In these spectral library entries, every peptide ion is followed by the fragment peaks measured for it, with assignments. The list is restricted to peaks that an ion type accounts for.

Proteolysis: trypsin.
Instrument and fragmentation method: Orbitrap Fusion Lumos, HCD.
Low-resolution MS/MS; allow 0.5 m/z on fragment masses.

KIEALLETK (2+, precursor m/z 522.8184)
242.14/9 (b2)
248.20/44 (y2)
377.27/14 (y3)
490.27/20 (y4)
514.31/36 (precursor-H2O++)
555.40/10 (b5)
603.38/14 (y5)
674.45/23 (y6)
675.49/12 (y6 13C)
785.49/15 (y7-H2O)
797.52/19 (b7)
803.52/100 (y7)
804.49/50 (y7 13C)
916.57/57 (y8)
917.56/36 (y8 13C)
Probability: 0.99

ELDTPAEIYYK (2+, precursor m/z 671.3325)
215.18/49 (a2)
225.12/20 (b2-H2O)
243.14/8 (b2)
310.20/11 (y2)
340.22/18 (b3-H2O)
358.19/6 (b3)
441.23/18 (b4-H2O)
442.41/40 (y7++)
473.27/28 (y3)
474.25/7 (y3 13C)
541.42/9 (y9-H2O++)
586.36/14 (y4)
609.34/5 (b6-H2O)
715.46/14 (y5)
786.47/16 (y6)
787.48/5 (y6 13C)
883.51/100 (y7)
884.48/43 (y7 13C)
984.53/17 (y8)
985.55/7 (y8 13C)
1081.63/5 (y9-H2O)
1099.58/31 (y9)
1100.54/18 (y9 13C)
Probability: 0.99

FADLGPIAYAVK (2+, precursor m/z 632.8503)
191.10/52 (a2)
201.12/17 (b2-H2O)
219.11/31 (b2)
334.18/82 (b3)
381.45/17 (y7++)
419.33/15 (a4)
447.22/13 (b4)
480.30/24 (y4)
487.27/10 (b5-NH3)
504.24/13 (b5)
551.30/19 (y5)
761.57/56 (y7)
762.55/17 (y7 13C)
818.53/100 (y8)
819.54/42 (y8 13C)
931.58/33 (y9)
932.61/10 (y9 13C)
1046.70/55 (y10)
1047.65/33 (y10 13C)
1117.68/19 (y11)
Probability: 0.99